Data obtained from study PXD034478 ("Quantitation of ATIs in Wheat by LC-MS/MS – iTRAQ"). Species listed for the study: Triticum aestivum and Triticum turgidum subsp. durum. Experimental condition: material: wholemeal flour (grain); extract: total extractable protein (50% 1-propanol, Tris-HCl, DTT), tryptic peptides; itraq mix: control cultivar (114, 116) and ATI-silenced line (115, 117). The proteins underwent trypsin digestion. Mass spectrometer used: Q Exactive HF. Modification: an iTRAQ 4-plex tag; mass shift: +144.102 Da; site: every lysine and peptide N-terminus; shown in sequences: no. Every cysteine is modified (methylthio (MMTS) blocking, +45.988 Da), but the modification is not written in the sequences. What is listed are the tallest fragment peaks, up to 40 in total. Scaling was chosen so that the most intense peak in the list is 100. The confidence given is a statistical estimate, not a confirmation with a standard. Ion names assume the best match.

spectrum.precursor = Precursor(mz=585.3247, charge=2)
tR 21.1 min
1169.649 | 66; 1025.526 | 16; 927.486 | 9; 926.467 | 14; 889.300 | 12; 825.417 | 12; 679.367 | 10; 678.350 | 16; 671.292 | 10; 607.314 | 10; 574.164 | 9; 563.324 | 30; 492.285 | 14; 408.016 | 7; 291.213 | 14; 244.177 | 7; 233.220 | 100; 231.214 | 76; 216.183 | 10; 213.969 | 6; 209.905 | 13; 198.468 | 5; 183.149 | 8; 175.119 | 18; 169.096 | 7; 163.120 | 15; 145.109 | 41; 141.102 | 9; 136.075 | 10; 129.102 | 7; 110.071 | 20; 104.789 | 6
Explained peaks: 291.213 y1 | 563.324 y4 | 825.417 y6 | 926.467 y7 | 244.177 b1 | 492.285 b3 | 607.314 b4 | 678.350 b5 | 216.183 a1 | 145.109 tag ion
Hits:
* VTFDASNK	secure, 99%
PTMs: only the fixed ones; Formula: C46[13C]6H84N12[15N]2O16; Precursor mass error: +1.4 ppm; Intensity explained: 28%; Cleavages seen: 6 of 7; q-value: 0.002; Precursor neutral mass: 1168.635 Da; Specificity: one end was not made by the enzyme; Order not fixed by the main ion series: S6-N7